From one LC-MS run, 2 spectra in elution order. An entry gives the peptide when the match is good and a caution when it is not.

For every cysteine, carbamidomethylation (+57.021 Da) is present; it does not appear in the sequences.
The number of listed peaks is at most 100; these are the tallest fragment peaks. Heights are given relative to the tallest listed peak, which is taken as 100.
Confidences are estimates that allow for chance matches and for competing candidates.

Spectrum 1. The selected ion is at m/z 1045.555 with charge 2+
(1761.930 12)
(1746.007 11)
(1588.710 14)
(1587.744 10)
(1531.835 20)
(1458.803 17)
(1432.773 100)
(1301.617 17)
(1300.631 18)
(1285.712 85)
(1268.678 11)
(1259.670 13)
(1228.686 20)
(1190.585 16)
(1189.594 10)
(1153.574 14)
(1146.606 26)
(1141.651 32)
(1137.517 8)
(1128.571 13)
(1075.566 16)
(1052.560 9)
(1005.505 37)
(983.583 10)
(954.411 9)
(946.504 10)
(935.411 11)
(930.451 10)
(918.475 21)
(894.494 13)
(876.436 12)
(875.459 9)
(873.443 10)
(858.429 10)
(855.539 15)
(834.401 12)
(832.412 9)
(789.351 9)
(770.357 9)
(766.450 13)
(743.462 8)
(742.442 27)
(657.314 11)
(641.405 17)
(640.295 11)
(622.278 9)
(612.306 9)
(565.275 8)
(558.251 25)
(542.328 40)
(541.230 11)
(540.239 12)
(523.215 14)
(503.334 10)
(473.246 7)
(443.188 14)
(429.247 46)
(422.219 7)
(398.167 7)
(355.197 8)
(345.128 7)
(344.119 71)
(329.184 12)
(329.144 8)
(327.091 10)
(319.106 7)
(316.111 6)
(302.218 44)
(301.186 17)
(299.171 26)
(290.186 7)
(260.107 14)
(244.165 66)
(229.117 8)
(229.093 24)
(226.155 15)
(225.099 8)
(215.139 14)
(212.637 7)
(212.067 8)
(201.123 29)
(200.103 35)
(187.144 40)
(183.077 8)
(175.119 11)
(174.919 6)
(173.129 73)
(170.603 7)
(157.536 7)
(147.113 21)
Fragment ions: no ion series assigned
Possible identities: unknown

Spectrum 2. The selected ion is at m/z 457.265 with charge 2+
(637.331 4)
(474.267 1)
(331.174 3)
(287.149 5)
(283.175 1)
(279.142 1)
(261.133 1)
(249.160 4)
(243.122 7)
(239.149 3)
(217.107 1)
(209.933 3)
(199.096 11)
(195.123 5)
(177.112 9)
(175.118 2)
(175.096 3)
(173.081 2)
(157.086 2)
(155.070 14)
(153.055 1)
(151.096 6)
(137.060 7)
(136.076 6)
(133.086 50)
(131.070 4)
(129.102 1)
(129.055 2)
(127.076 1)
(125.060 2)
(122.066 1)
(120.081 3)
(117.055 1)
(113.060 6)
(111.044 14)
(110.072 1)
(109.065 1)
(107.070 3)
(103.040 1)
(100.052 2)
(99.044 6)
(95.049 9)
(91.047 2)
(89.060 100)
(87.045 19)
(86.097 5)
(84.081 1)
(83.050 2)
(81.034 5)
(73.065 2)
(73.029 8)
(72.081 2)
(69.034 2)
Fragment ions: no ion series assigned
Possible identities: no reliable match

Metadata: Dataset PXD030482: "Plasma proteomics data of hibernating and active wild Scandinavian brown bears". Organism: Ursus arctos arctos. Enzyme used for proteolysis: trypsin. Setup: Q Exactive HF, HCD.